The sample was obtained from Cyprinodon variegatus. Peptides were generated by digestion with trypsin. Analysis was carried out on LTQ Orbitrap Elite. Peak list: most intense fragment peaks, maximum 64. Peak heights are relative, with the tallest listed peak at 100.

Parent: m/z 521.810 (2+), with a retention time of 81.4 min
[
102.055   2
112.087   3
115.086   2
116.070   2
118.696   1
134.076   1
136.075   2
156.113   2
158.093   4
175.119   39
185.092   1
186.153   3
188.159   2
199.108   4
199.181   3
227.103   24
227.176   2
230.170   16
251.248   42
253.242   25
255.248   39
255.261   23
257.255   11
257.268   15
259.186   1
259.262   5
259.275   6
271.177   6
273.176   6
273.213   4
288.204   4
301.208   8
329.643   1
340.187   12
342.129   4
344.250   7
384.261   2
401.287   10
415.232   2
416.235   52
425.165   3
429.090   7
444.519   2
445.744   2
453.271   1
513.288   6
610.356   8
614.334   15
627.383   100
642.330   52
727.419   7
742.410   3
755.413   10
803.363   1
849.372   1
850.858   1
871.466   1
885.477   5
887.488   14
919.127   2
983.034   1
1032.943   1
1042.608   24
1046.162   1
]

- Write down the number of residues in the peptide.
  Residue count: 7.

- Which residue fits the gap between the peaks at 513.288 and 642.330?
  The gap comes to 129.042. The residue that fits is glutamate (E), residue mass 129.043.

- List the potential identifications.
  [TMT6plex]-ADPEILR - 99%

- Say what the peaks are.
    175.119 y1
  288.204 y2
  401.287 y3
  627.383 y5
  742.410 y6
  301.208 b1
  416.235 b2
  513.288 b3
  642.330 b4
  755.413 b5
  158.093 y1-NH3
  271.177 y2-NH3
  384.261 y3-NH3
  610.356 y5-NH3
  273.213 a1
  614.334 a4
  727.419 a5
  1042.608 precursor
  199.108 int PE-CO
  199.181 int IL-CO
  227.103 int PE
  227.176 int IL
  340.187 int PEI
  342.129 int DPE
  453.271 int PEIL
  102.055 immonium E
  112.087 immonium R-NH3
  230.170 tag ion

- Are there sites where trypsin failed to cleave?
  It has none.

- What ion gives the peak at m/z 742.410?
  m/z 742.410 is assigned as y6, that is, the last 6 residues (DPEILR), charge 1+.